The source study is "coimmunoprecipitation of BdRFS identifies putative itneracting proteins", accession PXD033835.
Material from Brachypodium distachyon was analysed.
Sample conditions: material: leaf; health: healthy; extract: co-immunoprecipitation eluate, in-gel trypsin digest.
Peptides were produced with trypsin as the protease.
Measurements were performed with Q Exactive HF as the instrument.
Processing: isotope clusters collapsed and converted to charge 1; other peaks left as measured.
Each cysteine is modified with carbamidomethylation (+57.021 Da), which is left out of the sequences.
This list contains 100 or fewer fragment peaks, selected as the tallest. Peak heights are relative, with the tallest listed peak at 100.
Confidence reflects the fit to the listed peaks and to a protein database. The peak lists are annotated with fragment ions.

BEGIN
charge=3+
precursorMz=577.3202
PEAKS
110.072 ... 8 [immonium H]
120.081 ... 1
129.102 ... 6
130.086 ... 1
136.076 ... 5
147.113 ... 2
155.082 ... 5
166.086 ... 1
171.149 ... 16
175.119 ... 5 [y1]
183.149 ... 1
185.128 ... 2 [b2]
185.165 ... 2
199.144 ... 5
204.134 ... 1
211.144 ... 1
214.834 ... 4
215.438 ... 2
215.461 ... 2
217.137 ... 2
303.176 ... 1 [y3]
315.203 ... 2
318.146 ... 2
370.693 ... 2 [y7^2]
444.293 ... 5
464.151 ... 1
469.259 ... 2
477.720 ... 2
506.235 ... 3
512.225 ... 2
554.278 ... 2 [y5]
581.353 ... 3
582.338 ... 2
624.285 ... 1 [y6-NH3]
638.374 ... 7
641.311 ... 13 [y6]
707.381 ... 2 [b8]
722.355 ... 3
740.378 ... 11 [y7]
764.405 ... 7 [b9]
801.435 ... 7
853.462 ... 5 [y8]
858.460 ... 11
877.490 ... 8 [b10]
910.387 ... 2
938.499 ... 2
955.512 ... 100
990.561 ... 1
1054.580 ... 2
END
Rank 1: LAVHSGAAGIIVSNHGAR
Estimated confidence: 99%
PTMs: none; Theoretical neutral mass: 1728.9383 Da; Precursor mass error: +0.2 ppm; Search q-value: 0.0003; Order not shown by the fragments: L1-A2, V3-A8, N14-H15, G16-A17